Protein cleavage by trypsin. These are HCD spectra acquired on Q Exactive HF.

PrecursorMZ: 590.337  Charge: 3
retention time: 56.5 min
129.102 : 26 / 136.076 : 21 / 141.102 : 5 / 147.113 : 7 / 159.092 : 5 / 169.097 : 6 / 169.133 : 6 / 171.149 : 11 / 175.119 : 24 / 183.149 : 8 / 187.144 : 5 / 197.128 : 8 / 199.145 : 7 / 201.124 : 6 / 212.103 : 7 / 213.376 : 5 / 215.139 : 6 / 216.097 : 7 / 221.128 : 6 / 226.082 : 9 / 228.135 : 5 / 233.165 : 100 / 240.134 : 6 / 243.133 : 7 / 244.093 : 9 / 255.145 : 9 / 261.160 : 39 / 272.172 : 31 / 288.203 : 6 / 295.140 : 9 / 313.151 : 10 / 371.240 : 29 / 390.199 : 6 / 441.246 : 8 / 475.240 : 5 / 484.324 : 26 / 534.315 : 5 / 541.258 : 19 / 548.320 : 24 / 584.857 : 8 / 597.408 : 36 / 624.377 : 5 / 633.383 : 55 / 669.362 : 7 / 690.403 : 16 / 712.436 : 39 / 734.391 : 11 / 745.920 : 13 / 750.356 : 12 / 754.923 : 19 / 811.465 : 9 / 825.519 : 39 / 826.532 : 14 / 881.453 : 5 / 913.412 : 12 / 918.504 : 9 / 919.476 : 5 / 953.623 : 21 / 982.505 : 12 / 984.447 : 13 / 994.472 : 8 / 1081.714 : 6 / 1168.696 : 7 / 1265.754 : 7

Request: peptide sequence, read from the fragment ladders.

The precursor has m/z 590.337 and charge 3+, which gives a neutral mass of 1767.989 Da.

Beginning at water plus a proton (19.018), read the y ions from the C-terminus:
y1 175.119: +156.101 = R
y2 272.172: +97.053 = P
y3 371.240: +99.068 = V
y4 484.324: +113.084 = L/I
y5 597.408: +113.084 = L/I
y6 712.436: +115.028 = D
y7 825.519: +113.083 = L/I
y8 953.623: +128.104 = K
y10 1168.696: +215.073 = a gap that could be N + T, or Q + S
y11 1265.754: +97.058 = P
Whole peptide (MH+) minus the last y ion: 503.24 = residues not identified by this step

In the b series, reading runs from the N-terminus and begins at a proton (1.007):
b2 261.160: +260.153 = a gap that could be F + L/I
b3 390.199: +129.039 = E

The complement of y 1265.754 lies 114.05 from b 390.199: N

Together the steps give {260.153}ENP{215.073}KLDLLVPR, with each open stretch written as its mass. Each L may be isoleucine.

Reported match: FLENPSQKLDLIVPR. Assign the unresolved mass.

Gap 260.153 -> FL (260.152)
Gap 215.073 -> SQ (215.091)
Whole peptide: calculated 1767.988 Da, measured 1767.989.

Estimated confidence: 0.99
Marked peaks: 169.133 (internal VP-CO), 175.119 (y1), 197.128 (internal VP), 212.103 (internal NP), 215.139 (internal LE-CO), 216.097 (internal SQ), 226.082 (internal EN-H2O), 233.165 (a2), 243.133 (internal LE), 244.093 (internal EN), 255.145 (y2-NH3), 261.160 (b2), 272.172 (y2), 295.140 (internal PSQ-H2O), 313.151 (internal PSQ), 371.240 (y3), 390.199 (b3), 441.246 (internal PSQK), 484.324 (y4), 584.857 (y10++), 597.408 (y5), 624.377 (y11-H2O++), 633.383 (y11++), 690.403 (y12++), 712.436 (y6), 745.920 (y13-H2O++), 754.923 (y13++), 811.465 (y14++), 825.519 (y7), 953.623 (y8), 1168.696 (y10), 1265.754 (y11)